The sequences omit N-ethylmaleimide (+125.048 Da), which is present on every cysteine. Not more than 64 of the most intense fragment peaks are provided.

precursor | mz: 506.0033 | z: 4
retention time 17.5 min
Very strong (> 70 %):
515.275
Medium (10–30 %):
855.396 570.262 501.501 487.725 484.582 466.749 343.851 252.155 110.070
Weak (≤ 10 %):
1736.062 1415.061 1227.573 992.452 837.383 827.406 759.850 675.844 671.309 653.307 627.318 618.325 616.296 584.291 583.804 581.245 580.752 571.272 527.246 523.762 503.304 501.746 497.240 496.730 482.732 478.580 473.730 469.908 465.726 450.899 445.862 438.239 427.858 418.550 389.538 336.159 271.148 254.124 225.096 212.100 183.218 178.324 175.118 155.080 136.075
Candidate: NRPSDTPSHPGGLSDTARR (99%)
Calculated mass: 2019.9835 Da; Precursor error: +0.3 ppm; Bonds covered: 12 of 18; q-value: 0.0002; Order not shown by the fragments: N1-R2, S4-D5, G12-S14, T16-R18
Explained peaks: 175.118: y1 +R, 503.304: y4 +TAR, 252.155: y4^2+, 618.325: y5 +D, 438.239: y8^2+ +GLS, 466.749: y9^2+ +G, 515.275: y10^2+ +P, 343.851: y10^3+, 583.804: y11^2+ +H, 389.538: y11^3+, 627.318: y12^2+ +S, 418.550: y12^3+, 675.844: y13^2+ +P, 450.899: y13^3+, 484.582: y14^3+ +T, 827.406: y16^2+ +SD, 584.291: y17^3+ +P, 271.148: b2 +NR, 570.262: b5 +PSD, 671.309: b6 +T, 336.159: b6^2+, 855.396: b8 +PS, 992.452: b9 +H, 496.730: b9^2+, 759.850: b15^2+, 616.296: b18^3+ +TAR, 254.124: b2-NH3, 837.383: b8-H2O, 487.725: b9-H2O^2+, 501.501: p-H2O^4+, 501.746: p-NH3^4+, 155.080: int PG, 225.096: int SH, 527.246: int PGGLSD, 110.070: Imm-H

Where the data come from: Species in the dataset: Yarrowia lipolytica and Rhodotorula toruloides. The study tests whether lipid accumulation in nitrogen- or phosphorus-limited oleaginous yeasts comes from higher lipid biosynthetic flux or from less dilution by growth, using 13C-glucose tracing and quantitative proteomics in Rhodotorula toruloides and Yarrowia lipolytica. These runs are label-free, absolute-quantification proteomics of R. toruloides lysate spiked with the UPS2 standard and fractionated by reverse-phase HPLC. Recorded for this sample: strain: IFO0880; material: cells; method: label-free data-dependent acquisition, Orbitrap Fusion Lumos. The digest was prepared with trypsin. The fragments were produced by HCD.